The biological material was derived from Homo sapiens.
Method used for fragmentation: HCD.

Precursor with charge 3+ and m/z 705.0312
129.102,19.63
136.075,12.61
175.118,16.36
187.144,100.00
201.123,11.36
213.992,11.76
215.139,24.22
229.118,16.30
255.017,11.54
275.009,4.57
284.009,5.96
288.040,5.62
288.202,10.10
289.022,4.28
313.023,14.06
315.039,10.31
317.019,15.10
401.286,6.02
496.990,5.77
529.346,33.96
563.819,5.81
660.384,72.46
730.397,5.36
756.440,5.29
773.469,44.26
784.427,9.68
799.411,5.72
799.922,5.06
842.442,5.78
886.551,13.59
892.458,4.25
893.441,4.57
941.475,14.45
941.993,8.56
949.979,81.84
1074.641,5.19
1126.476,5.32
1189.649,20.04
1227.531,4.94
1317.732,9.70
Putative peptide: TLSEDSYKDSTLIMQLLR (prob. 0.99)
Modifications: none
Calculated monoisotopic mass: 2112.0773 Da
Error: -2.6 ppm
From protein: 14-3-3 protein sigma (SFN, P31947)
Protein's organism: Homo sapiens
Order taken from the database: T1-L2, S3-D5, S6-K8
Annotation: Y immonium (136.075), y1 (175.118), a2 (187.144), int. LS (201.123), b2 (215.139), y2 (288.202), y3 (401.286), y4 (529.346), y5 (660.384), y6-NH3 (756.440), y6 (773.469), y13^2 (784.427), y7 (886.551), y16-NH3^2 (941.475), y16^2 (949.979), y9 (1074.641), b10 (1126.476), y10 (1189.649), b11 (1227.531)